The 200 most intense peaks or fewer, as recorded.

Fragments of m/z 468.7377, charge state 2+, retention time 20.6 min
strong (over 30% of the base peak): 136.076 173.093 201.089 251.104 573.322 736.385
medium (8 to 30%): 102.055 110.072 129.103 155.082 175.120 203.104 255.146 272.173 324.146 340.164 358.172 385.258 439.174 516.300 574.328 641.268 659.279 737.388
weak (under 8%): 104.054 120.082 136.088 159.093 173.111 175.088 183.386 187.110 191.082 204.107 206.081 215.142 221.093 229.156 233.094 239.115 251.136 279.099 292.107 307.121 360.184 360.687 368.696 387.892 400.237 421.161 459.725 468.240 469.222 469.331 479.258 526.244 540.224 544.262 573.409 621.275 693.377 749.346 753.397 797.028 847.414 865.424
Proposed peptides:
  AEYGMLPR 0.99
Elemental formula: C41H65N11O12S
Precursor mass error: +7.9 ppm
Share of listed intensity explained: 59%
Backbone bonds with an ion: 7 of 7
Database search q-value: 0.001
Observed mass: 935.461 Da
Cleavage: one end was not made by the enzyme
Order not fixed by the main ion series: none
Interpreted peaks:
ion	m/z
immonium E	102.055
immonium M	104.054
immonium Y	136.076
a2	173.093
y1	175.120
b2	201.089
YG internal	221.093
y2-17	255.146
y2	272.173
y6-17^2+	360.184
y6-17^2+ 13C	360.687
y6^2+	368.696
y3	385.258
y4	516.300
y5	573.322
y5 13C	574.328
y6	736.385
y6 13C	737.388
y7-18	847.414
y7	865.424

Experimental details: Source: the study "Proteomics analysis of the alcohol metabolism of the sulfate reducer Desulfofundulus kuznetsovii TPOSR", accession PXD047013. The material is from Desulfofundulus sp. TPOSR. Conditions of this sample: strain: TPOSR (DSM 110707); genome: GCF_011393055.1; material: cells; time: mid-exponential phase. Enzyme used for proteolysis: trypsin. Instrument = Orbitrap Exploris 480; fragmentation = HCD.